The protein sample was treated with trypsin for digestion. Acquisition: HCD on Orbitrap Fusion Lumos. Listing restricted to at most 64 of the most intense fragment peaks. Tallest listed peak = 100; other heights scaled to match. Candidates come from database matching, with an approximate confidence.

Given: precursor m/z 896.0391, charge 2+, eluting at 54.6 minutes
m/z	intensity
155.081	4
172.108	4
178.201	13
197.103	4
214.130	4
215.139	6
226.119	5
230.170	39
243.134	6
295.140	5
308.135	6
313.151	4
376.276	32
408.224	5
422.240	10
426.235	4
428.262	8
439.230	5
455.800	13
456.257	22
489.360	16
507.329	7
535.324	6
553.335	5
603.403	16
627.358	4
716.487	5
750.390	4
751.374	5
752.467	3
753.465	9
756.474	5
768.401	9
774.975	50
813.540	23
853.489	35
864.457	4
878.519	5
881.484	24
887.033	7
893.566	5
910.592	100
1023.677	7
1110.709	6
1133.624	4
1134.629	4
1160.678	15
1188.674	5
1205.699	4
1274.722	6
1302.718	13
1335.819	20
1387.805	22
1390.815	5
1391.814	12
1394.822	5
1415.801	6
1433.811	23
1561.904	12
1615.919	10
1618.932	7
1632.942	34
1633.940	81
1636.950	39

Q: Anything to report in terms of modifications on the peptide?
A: Yes - a TMT 6/10/11-plex tag on K15.

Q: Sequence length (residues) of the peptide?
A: 15 residues in total.

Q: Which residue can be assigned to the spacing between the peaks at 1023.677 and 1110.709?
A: Here the gap is 87.032, a match for serine (S) with its residue mass of 87.032.

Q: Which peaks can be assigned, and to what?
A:
y1 +K(+229.16)	376.276
y2 +L	489.360
y3 +N	603.403
y4 +L	716.487
y5 +P	813.540
y6 +P	910.592
y7 +L	1023.677
y8 +S	1110.709
y11 +PGA	1335.819
y13^2 +GR	774.975
b2 +IE	243.134
b4 +GR	456.257
b8	768.401
b9 +L	881.484
b12 +PPL	1188.674
b13 +N	1302.718
b14 +L	1415.801
y6-NH3	893.566
b4-NH3	439.230
b8-H2O	750.390
b8-NH3	751.374
b9-NH3	864.457
a2	215.139
a4	428.262
a9	853.489
a12	1160.678
a13	1274.722
a14	1387.805
prec-H2O^2	887.033
internal PG	155.081
internal GR	214.130
internal PGA	226.119
internal PGAS	313.151
internal PPLN	422.240
internal PGASL	426.235
internal PPLNL	535.324
tag ion	230.170

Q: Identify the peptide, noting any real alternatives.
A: IEGRPGASLPPLNLK(+229.16)
Conf.: 99%

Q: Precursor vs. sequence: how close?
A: m/z calculated: 896.0381. Resulting error: +1.1 ppm.

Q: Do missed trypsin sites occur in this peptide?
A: Missed sites: 0.